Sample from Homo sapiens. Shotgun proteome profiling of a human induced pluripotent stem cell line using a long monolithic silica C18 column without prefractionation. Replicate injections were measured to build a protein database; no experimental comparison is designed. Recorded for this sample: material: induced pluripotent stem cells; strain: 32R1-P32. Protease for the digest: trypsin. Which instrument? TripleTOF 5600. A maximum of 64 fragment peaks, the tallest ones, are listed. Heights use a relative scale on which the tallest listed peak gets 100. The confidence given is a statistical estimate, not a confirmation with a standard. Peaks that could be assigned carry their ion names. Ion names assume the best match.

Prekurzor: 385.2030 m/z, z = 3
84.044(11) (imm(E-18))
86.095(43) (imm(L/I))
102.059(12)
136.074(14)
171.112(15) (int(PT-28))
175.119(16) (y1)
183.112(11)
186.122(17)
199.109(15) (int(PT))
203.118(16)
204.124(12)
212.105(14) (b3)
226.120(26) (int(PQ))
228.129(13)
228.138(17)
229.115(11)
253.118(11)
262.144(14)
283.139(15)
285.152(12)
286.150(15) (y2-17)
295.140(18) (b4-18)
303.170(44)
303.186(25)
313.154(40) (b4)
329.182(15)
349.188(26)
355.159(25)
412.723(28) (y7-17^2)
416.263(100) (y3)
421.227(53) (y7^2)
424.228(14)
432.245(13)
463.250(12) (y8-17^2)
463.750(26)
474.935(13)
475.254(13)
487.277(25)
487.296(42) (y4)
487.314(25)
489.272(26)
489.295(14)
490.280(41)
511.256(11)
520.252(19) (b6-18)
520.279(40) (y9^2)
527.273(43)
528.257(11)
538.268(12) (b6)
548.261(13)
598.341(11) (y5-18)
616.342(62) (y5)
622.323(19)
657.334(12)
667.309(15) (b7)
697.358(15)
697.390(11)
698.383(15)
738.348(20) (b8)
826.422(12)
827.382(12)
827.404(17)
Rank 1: GGPTPQEAIQR
Reliability: 99%
Modified residues: none; Molecular formula: C48H80N16O17; Calculated mass: 1152.5887 Da; Explained intensity: 47%; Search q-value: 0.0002; From protein: Charged multivesicular body protein 4b (CHMP4B, Q9H444); Position in protein: 18-28; Protein's organism: Homo sapiens; Measured neutral mass: 1152.587 Da; Residues whose order the peaks leave open: P5-Q6, I9-Q10